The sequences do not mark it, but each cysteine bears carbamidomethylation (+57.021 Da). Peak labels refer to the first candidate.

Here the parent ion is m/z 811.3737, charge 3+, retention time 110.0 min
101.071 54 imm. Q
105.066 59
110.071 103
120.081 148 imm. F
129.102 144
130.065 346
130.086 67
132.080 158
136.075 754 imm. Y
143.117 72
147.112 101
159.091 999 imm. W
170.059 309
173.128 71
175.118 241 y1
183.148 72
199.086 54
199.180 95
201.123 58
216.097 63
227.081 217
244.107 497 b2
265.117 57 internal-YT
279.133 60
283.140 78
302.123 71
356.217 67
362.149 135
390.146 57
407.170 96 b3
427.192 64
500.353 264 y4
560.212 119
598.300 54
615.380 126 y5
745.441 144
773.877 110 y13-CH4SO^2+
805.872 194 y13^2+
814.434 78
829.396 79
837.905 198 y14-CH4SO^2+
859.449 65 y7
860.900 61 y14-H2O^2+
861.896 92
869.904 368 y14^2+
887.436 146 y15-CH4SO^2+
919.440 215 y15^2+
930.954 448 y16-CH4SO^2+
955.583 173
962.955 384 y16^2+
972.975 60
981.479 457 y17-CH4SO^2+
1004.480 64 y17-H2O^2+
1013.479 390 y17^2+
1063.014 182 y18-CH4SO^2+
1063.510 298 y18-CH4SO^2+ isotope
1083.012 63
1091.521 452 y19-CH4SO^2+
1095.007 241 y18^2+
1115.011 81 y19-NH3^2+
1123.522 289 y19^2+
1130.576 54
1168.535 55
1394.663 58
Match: WGYTSVQGFRDEM(+15.99)EDDIVIR
Conf.: 0.99
Modifications: oxidation on M13 | Chemical formula: C106H158N28O36S | Calculated monoisotopic mass: 2431.1114 Da | Mass error: -5.0 ppm | Neutral mass: 2431.099 Da

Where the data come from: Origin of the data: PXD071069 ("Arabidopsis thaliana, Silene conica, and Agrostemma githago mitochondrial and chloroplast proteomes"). Percoll-gradient chloroplasts from rosette leaves; lysis with PreOmics iST buffer, S-trap trypsin digestion; nanoLC (EASY-nLC 1200, Aurora 25 cm C18, 160 min gradient) on Q Exactive HF, positive ESI, data-dependent top-12 MS/MS; label-free quantification. The sample: organism: Arabidopsis thaliana; strain: Col-0; material: purified chloroplasts from rosette leaves; time: about 9 weeks after sowing; medium: potting mix, short day (10 h light); extract: PreOmics iST lysis, S-trap tryptic digest. Protease for the digest: trypsin. MS/MS on Q Exactive HF, fragmentation by HCD.